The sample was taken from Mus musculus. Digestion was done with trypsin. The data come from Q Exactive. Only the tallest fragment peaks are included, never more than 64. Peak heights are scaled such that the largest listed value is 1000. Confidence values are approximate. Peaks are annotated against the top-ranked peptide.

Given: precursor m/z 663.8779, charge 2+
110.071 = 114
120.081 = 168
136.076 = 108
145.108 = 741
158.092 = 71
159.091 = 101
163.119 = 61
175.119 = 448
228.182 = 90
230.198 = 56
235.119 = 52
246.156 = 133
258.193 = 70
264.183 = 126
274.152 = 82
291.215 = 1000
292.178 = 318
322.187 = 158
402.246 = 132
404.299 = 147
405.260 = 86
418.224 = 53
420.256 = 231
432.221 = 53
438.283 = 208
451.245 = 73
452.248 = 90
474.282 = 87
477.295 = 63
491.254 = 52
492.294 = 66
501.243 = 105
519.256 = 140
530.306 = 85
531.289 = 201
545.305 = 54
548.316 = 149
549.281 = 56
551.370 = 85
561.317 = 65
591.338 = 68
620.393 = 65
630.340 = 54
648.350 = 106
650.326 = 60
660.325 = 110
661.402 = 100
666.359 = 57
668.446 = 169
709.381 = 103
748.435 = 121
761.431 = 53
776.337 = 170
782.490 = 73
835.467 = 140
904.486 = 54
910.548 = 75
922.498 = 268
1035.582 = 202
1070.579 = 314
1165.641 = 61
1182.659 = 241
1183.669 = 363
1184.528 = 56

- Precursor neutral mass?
  Multiplying (m/z − 1.00728) by 2 gives a neutral mass of 1325.741 Da.

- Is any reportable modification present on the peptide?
  Yes (an iTRAQ 4-plex tag on the N-terminus and an iTRAQ 4-plex tag on K9).

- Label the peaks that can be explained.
  imm. F 120.08 | whole tag 145.11 | a1 264.18 | y1 291.22 | b1 292.18 | y2-H2O 402.25 | b2 405.26 | y2 420.26 | b3-H2O 474.28 | b3 492.29 | y3-H2O 530.31 | y3-NH3 531.29 | y3 548.32 | b4-H2O 561.32 | b5-H2O 648.35 | y4 661.40 | b5 666.36 | y5 748.44 | b6-H2O 761.43 | y6 835.47 | y7-H2O 904.49 | y7 922.50 | y8 1035.58

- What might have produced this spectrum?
  1. [iTRAQ4plex]-FLSSSLQEK[iTRAQ4plex] | 99%

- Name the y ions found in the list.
  y1, y2, y3, y4, y5, y6, y7 and y8.